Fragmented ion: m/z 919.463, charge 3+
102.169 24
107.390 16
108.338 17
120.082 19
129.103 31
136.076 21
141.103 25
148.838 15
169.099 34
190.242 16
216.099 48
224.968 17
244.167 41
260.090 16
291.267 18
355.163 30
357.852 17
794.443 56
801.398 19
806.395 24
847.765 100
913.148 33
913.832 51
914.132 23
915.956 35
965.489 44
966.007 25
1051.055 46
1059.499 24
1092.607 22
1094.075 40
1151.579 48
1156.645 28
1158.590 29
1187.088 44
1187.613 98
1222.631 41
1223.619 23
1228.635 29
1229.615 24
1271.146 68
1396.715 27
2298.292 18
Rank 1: TNPAADSGIVTEGGFGPAGGALPEAGPVPK, carrying a sodium ion in place of a proton (+21.982 Da) at an undetermined site, 0.40 / something unlisted, 0.60
Observed mass: 2755.367 Da
Assigned peaks:
mz,ion
120.082,imm F
129.103,y(1)-H2O
216.099,b(2)
244.167,y(2)
260.090,int(DSG)
355.163,int(PAAD)
794.443,y(8)
847.765,y(28)+++
915.956,y(20)++
965.489,y(21)++
1092.607,y(12)
1094.075,y(24)++
1151.579,y(25)++
1187.088,y(26)++
1222.631,y(27)++
1271.146,y(28)++

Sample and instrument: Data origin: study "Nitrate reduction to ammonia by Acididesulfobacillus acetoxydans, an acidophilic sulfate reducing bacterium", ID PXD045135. Taxon: Acididesulfobacillus acetoxydans. Recorded for this sample: strain: DSM 29876; material: cells; medium: anoxic basal medium with glycerol and yeast extract; time: mid-exponential phase; treatment: sulfate as electron acceptor (20 mM sulfate). Digestion enzyme: trypsin. Data were collected with HCD fragmentation on Orbitrap Exploris 480.